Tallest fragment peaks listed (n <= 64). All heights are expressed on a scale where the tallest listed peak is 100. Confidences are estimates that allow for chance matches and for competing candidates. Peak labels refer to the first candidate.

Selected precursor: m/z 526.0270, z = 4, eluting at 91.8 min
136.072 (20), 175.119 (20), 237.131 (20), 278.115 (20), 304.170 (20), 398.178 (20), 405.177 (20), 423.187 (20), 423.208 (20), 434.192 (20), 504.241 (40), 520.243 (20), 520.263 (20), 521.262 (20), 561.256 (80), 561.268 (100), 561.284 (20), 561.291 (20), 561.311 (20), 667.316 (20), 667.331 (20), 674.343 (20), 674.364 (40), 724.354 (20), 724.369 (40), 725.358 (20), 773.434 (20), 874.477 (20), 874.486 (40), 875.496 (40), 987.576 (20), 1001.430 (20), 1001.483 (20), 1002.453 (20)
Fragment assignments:
175.119	y1
237.131	b2
504.241	y4
520.243	b5
561.268	y5
667.316	b6
674.343	y6
724.354	b7
874.477	y8
1001.430	b9
Match: HVADPFGYNLLTVLGAEER (confidence 0.99)
Modifications: none; Precursor error: +7.1 ppm; Backbone bonds with an ion: 10 of 18; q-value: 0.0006; Order not fixed by the main ion series: H1-V2, A3-P5, Y8-N9, T12-V13, A16-E18

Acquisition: Species of origin: Chlamydomonas reinhardtii. The peptides result from digestion with trypsin. The instrument was TripleTOF 5600.